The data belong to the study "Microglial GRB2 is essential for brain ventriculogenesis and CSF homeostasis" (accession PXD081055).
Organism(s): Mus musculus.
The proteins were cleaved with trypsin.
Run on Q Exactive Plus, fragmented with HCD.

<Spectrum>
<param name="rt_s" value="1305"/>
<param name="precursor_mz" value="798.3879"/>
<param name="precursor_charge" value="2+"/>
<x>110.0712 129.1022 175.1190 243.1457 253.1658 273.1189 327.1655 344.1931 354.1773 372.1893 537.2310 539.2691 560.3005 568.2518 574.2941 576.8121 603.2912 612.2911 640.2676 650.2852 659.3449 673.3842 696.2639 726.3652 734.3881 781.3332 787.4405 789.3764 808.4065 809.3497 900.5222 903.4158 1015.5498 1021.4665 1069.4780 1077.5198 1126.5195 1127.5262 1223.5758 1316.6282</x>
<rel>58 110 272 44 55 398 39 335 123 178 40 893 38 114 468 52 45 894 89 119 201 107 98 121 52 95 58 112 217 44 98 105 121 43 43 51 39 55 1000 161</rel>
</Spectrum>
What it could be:
* SGPSDHDLKPNATTR | fairly confident
Chemical formula: C65H106N22O25
Precursor error: -5.4 ppm
Intensity explained: 17%
Protein: Phosphatidylinositol 3-kinase catalytic subunit type 3 (Pik3c3, Q6PF93)
Organism: Mus musculus
Annotated peaks: imm H (110.0712), y1 (175.1190), y10^2 (576.8121), y6 (659.3449), b7 (696.2639), y13^2 (726.3652), y7 (787.4405), parent-18^2 (789.3764), b8 (809.3497), y8 (900.5222), y9 (1015.5498)
Apparently also in the isolation window: TGGGVPGSSSPHPGTGSR (2+, m/z 797.88): b4 (273.1189), b5 (372.1893), y6 (574.2941), y8 (808.4065), b12 (1021.4665), y12 (1126.5195), y13 (1223.5758)